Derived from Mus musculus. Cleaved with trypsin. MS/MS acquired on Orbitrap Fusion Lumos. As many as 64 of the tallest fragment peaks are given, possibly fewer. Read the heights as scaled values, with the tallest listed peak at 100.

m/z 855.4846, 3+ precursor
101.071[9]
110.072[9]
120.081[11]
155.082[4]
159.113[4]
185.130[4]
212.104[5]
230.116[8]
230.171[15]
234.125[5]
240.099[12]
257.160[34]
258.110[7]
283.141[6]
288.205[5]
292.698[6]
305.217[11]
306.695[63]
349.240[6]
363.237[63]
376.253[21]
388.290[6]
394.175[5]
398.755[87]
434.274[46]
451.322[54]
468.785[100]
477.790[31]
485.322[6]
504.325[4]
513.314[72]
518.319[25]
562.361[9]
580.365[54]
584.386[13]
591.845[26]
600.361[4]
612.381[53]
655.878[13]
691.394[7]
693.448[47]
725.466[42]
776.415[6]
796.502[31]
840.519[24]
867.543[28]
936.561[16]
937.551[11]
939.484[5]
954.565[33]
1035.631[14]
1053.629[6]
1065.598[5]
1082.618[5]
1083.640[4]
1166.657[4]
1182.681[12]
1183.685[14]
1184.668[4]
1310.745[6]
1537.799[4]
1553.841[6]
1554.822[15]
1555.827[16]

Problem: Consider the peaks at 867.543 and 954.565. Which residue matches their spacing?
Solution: Taking the difference yields 87.022, in agreement with serine (S), residue mass 87.032.

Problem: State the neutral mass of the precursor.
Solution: Neutral mass: 2563.432 Da; formula: (m/z − 1.00728) × 3.

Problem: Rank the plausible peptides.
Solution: (tmtpro)-AHVLAASVEQATQNFLEK(tmtpro)
Confidence in the match: fairly high, 90%
Lower-ranked matches: (tmtpro)-AHVLAASVEQATNQFLEK(tmtpro) [very low, 10%]

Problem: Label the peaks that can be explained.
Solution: Imm-Q at 101.071, Imm-H at 110.072, Imm-F at 120.081, internal LA at 185.130, internal TQ-H2O at 212.104, internal TQ at 230.116, internal EQ-H2O at 240.099, b(2)(2+) at 257.160, internal EQ at 258.110, cleaved tag at 305.217, b(3)(2+) at 306.695, b(4)(2+) at 363.237, b(1) at 376.253, b(5)(2+) at 398.755, b(6)(2+) at 434.274, y(1) at 451.322, b(7)-H2O(2+) at 468.785, b(7)(2+) at 477.790, a(2) at 485.322, b(2) at 513.314, b(8)-H2O(2+) at 518.319, y(2) at 580.365, a(3) at 584.386, b(9)(2+) at 591.845, b(3) at 612.381, b(10)(2+) at 655.878, b(11)(2+) at 691.394, y(3) at 693.448, b(4) at 725.466, b(5) at 796.502, y(4) at 840.519, b(6) at 867.543, b(7)-H2O at 936.561, b(7) at 954.565, b(8)-H2O at 1035.631, y(6)-NH3 at 1065.598, y(6) at 1082.618, b(9) at 1182.681, b(9) 13C at 1183.685, b(10) at 1310.745

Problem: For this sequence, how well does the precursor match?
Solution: Theoretical m/z = 855.4825, thus error = +2.5 ppm.

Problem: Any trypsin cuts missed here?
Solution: Missed cleavages: none.

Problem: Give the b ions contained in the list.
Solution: b1, b2, b3, b4, b5, b6, b7, b9, b10 and b11.